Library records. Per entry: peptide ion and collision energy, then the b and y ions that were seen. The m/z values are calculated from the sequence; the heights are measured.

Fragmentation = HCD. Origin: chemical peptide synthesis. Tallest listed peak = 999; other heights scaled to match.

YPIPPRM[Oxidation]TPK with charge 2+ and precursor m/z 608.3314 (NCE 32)
147.113	346	y(1)
244.166	142	y(2)
261.123	618	b(2)
374.207	170	b(3)
421.731	617	y(7)++
526.800	161	y(9)++
842.455	999	y(7)
955.539	225	y(8)

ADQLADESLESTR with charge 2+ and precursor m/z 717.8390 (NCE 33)
175.119	60	y(1)
187.071	182	b(2)
276.167	30	y(2)
315.130	551	b(3)
363.199	175	y(3)
428.214	134	b(4)
492.241	119	y(4)
499.251	41	b(5)
605.325	100	y(5)
614.278	11	b(6)
692.357	290	y(6)
743.321	11	b(7)
821.400	296	y(7)
936.427	646	y(8)
1007.464	999	y(9)
1120.548	344	y(10)
1248.607	11	y(11)

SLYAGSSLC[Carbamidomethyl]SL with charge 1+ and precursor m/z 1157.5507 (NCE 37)
132.102	120	y(1)
201.123	975	b(2)
364.187	999	b(3)
379.165	579	y(3)
435.224	233	b(4)
492.245	214	b(5)
492.249	214	y(4)

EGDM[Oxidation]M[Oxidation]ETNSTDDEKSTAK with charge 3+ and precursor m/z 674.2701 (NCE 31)
147.113	316	y(1)
302.098	164	b(3)
389.701	125	y(7)++
406.230	250	y(4)
447.214	166	y(8)++
497.738	167	y(9)++
541.254	485	y(10)++
598.276	405	y(11)++
648.799	999	y(12)++
713.321	943	y(13)++
778.394	183	y(7)
786.838	718	y(14)++
893.421	584	y(8)
946.380	192	y(17)++
994.469	322	y(9)
1081.501	197	y(10)

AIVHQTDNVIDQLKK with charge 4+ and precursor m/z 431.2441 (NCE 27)
147.113	155	y(1)
185.128	241	b(2)
258.679	22	y(4)++
275.208	86	y(2)
316.192	111	y(5)++
372.734	361	y(6)++
383.198	23	b(7)++
388.292	68	y(3)
422.269	103	y(7)++
440.220	74	b(8)++
479.290	103	y(8)++
480.260	305	y(12)+++
489.754	22	b(9)++
513.283	547	y(13)+++
516.350	155	y(4)
536.803	34	y(9)++
550.977	169	y(14)+++
587.327	74	y(10)++
631.377	999	y(5)
651.357	173	y(11)++
719.886	80	y(12)++
744.461	919	y(6)
765.389	66	b(7)
843.530	60	y(7)
879.432	196	b(8)
957.573	31	y(8)

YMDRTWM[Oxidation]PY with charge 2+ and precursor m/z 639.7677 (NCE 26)
182.081	14	y(1)
279.134	957	y(2)
295.111	18	b(2)
426.169	48	y(3)
427.187	17	b(6)++
500.704	72	b(7)++
549.231	17	b(8)++
566.239	22	b(4)
667.287	23	b(5)
853.366	131	b(6)
984.424	98	y(7)
1000.402	999	b(7)
1115.465	31	y(8)

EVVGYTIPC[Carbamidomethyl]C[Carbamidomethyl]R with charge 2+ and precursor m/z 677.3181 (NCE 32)
175.119	56	y(1)
229.118	322	b(2)
328.187	32	b(3)
335.150	26	y(2)
385.208	42	b(4)
495.180	28	y(3)
548.271	14	b(5)
592.233	999	y(4)
705.317	219	y(5)
806.365	514	y(6)
969.428	146	y(7)
1026.450	584	y(8)
1125.518	256	y(9)

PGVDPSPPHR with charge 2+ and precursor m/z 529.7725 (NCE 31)
155.081	308	b(2)
175.119	87	y(1)
254.150	190	b(3)
312.178	7	y(2)
345.688	87	y(6)++
369.177	803	b(4)
403.201	30	y(7)++
409.231	30	y(3)
452.735	15	y(8)++
466.230	21	b(5)
481.246	27	y(9)++
506.283	135	y(4)
553.262	27	b(6)
593.315	57	y(5)
650.314	9	b(7)
690.368	999	y(6)
747.367	13	b(8)
805.395	172	y(7)
884.426	25	b(9)
904.464	38	y(8)
961.485	103	y(9)

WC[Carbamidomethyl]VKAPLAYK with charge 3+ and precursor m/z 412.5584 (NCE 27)
147.113	355	y(1)
191.110	4	y(3)++
287.644	7	b(4)++
296.179	999	y(5)++
310.176	349	y(2)
323.163	37	b(5)++
331.697	83	y(6)++
347.117	191	b(2)
371.689	64	b(6)++
381.213	571	y(3)
395.745	115	y(7)++
428.231	17	b(7)++
445.279	96	y(8)++
446.186	81	b(3)
463.749	9	b(8)++
494.297	415	y(4)
525.294	973	y(9)++
545.281	8	b(9)++
574.281	19	b(4)
591.350	781	y(5)
645.318	96	b(5)
662.387	414	y(6)
790.482	219	y(7)
889.551	8	y(8)
926.492	22	b(8)

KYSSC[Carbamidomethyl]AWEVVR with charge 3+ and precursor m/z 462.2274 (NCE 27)
175.119	132	y(1)
187.132	13	y(3)++
274.187	132	y(2)
292.166	25	b(2)
313.634	21	b(5)++
344.692	75	y(5)++
349.152	8	b(6)++
373.256	443	y(3)
379.198	23	b(3)
380.211	10	y(6)++
442.192	35	b(7)++
460.226	4	y(7)++
466.230	44	b(4)
502.298	999	y(4)
506.713	5	b(8)++
626.260	167	b(5)
688.378	498	y(5)
697.297	481	b(6)
759.415	82	y(6)
883.377	92	b(7)
1012.419	36	b(8)